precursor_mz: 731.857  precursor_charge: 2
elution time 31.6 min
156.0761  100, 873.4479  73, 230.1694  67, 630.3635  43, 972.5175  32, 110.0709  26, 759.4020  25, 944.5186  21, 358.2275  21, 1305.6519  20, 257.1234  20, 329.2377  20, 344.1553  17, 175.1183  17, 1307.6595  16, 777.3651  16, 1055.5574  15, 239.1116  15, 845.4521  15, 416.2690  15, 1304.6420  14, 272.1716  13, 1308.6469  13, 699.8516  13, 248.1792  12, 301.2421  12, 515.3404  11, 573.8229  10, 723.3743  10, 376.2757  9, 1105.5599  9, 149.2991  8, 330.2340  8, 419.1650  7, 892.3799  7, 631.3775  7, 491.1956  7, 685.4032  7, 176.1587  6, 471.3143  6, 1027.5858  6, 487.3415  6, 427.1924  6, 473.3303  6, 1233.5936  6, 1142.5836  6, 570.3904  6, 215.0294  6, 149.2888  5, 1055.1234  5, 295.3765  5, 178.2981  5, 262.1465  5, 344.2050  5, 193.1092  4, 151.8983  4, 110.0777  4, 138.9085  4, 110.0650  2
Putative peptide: [TMT6plex]-VSVDENVM[Oxidation]STH - 99%
Formula: C57[13C]4H100N15[15N]O23S
Calculated mass: 1461.6972 Da
Explained intensity: 63%
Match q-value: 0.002
Organism: Mus musculus
Observed mass: 1461.699 Da
Labelled peaks: y1 at 156.08; b6 at 873.45; cleaved tag at 230.17; b4 at 630.36; b7 at 972.52; immonium H at 110.07; b5 at 759.40; a7 at 944.52; y2 at 257.12; b1 at 329.24; y3 at 344.16; b8-CH4SO at 1055.56; y2-H2O at 239.11; a6 at 845.45; b2 at 416.27; parent-CH4SO 2+ at 699.85; a1 at 301.24; b3 at 515.34; a3 at 487.34; y4-CH4SO at 427.19; b9-CH4SO at 1142.58

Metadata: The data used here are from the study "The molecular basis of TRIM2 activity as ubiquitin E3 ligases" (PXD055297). Species in the dataset: Homo sapiens and Mus musculus. Sample details: method: TMT isobaric labelling, high pH reversed-phase fractionation, nanoLC-MS/MS DDA; fraction: fraction 7. The digesting enzyme was trypsin. The data were collected using HCD fragmentation.